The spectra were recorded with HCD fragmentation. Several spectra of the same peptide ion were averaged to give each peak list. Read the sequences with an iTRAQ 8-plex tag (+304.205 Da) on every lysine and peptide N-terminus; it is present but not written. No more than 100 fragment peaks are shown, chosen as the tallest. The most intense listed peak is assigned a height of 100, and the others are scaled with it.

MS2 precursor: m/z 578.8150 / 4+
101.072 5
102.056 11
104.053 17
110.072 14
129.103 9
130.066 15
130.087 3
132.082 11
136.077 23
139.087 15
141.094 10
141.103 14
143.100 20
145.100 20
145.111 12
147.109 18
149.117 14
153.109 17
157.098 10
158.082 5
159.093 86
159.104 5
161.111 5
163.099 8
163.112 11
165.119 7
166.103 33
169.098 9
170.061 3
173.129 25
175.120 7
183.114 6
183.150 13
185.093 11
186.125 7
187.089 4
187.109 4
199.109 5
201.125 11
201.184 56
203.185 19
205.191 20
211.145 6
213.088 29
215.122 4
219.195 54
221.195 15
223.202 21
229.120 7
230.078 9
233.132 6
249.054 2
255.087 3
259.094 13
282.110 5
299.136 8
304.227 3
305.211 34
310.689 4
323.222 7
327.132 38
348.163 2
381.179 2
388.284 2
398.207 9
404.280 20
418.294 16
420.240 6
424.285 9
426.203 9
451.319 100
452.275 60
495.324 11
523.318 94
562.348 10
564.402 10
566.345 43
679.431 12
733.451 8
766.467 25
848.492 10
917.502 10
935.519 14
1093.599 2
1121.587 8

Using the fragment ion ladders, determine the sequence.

The precursor's neutral mass is 2311.231 Da, given m/z 578.8150 and charge 4+.

From the C-terminus, the y series, with water plus one proton (19.018) as its origin:
y1 451.319: +432.301 = K(+304.21)
y2 566.345: +115.026 = D
y3 679.431: +113.086 = L/I
y4 766.467: +87.036 = S
From the last y ion up to MH+: 1545.77 = an unread stretch

Series: b; read from: N-terminus; start: a proton (1.007):
b1 452.275: +451.268 = F with the terminal +304.21
b2 523.318: +71.043 = A
b4 733.451: +210.133 = tentatively L/I + P, order unknown
b5 848.492: +115.041 = a mass that would fit D
b6 935.519: +87.027 = S
b7 1121.587: +186.068 = W

Given the precursor mass, the b ion at 1121.587 and the y ion at 766.467 break bonds that are 425.19 apart: an unread stretch

Sequence with mass gaps: FA<210.133><115.041>SW<425.19>SLDK. L = Leu or Ile.

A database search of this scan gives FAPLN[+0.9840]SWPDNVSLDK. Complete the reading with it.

210.133: PL, 210.137 by calculation
115.041: N[+0.9840], 115.027 by calculation
425.19: PDNV, 425.191 by calculation
Peptide mass: 2311.231 Da (calculated).

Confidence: confident
Identified fragments: {"159.093": "Imm-W", "305.211": "tag ion", "327.132": "int. PDN", "424.285": "a1", "426.203": "int. PDNV", "451.319": "y1", "452.275": "b1", "495.324": "a2", "523.318": "b2", "566.345": "y2", "679.431": "y3", "733.451": "b4", "766.467": "y4", "848.492": "b5", "917.502": "b6-H2O", "935.519": "b6", "1093.599": "a7", "1121.587": "b7"}